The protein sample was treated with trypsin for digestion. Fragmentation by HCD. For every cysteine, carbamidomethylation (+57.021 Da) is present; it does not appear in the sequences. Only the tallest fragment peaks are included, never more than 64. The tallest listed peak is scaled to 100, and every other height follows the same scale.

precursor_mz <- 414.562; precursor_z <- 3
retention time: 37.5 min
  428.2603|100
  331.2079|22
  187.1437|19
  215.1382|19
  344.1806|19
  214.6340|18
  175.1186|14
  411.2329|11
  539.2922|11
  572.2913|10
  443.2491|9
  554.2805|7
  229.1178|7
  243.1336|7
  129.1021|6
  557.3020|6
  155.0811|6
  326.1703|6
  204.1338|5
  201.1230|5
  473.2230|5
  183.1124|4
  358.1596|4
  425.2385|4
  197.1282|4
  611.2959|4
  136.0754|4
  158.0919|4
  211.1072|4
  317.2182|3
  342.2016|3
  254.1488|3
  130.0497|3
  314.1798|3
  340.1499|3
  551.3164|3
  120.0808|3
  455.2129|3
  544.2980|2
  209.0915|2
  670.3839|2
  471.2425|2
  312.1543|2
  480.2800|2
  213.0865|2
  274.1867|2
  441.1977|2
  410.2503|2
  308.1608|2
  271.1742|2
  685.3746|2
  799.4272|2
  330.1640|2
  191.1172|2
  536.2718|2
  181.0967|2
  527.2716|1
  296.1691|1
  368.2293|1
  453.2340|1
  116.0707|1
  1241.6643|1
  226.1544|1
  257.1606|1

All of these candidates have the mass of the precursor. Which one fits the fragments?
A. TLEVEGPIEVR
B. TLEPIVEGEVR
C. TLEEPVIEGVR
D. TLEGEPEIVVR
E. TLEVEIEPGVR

Option E.

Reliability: 99%
Marked peaks:
  175.1186 y1
  274.1867 y2
  331.2079 y3
  428.2603 y4
  214.6340 y4(2+)
  557.3020 y5
  670.3839 y6
  799.4272 y7
  215.1382 b2
  344.1806 b3
  443.2491 b4
  572.2913 b5
  685.3746 b6
  158.0919 y1-NH3
  257.1606 y2-NH3
  314.1798 y3-NH3
  410.2503 y4-H2O
  411.2329 y4-NH3
  539.2922 y5-H2O
  197.1282 b2-H2O
  326.1703 b3-H2O
  425.2385 b4-H2O
  554.2805 b5-H2O
  187.1437 a2
  544.2980 a5
  1241.6643 prec
  155.0811 internal-PG
  201.1230 internal-EV-CO
  211.1072 internal-EV-H2O
  229.1178 internal-EV
  243.1336 internal-LE
  254.1488 internal-PGV
  340.1499 internal-EVE-H2O
  342.2016 internal-LEV
  358.1596 internal-EVE
  471.2425 internal-LEVE